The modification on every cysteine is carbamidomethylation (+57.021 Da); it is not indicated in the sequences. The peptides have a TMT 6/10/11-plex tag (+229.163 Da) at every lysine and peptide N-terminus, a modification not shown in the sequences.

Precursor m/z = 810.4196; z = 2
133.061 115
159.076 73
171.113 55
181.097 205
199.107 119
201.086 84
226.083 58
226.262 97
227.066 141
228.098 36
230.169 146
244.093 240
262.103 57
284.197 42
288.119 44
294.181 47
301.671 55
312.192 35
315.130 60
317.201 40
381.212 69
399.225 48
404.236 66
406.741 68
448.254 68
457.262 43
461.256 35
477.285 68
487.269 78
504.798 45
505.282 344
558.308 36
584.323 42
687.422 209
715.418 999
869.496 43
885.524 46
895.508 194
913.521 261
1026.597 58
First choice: SSTPLPTISSSAEN
Confidence: confident, 99%
Mods: only the fixed ones
Calculated monoisotopic mass: 1618.8253 Da
Backbone bonds with an ion: 8 of 13
Protein match: Lamina-associated polypeptide 2, isoform alpha (TMPO, P42166)
Protein positions: 158-171
Observed mass: 1618.825 Da
Order not shown by the fragments: P4-L5, P6-T7, S9-A12
Fragment annotation: 133.06: y1 | 262.10: y2 | 317.20: b1 | 404.24: b2 | 505.28: b3 | 715.42: b5 | 913.52: b7 | 1026.60: b8 | 244.09: y2-H2O | 315.13: y3-H2O | 487.27: b3-H2O | 584.32: b4-H2O | 895.51: b7-H2O | 477.29: a3 | 687.42: a5 | 885.52: a7 | 159.08: int. SA | 171.11: int. TP-CO | 181.10: int. TP-H2O | 199.11: int. TP | 201.09: int. AE | 288.12: int. SAE | 294.18: int. TPL-H2O | 312.19: int. TPL | 399.23: int. STPL | 230.17: tag ion

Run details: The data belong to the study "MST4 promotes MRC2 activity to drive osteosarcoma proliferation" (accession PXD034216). This one is from Homo sapiens. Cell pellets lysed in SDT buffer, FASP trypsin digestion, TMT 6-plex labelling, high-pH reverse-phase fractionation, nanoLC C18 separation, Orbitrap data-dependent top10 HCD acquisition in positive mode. Protein digestion was performed with trypsin. The measurements used Orbitrap Fusion as the mass spectrometer and HCD for fragmentation.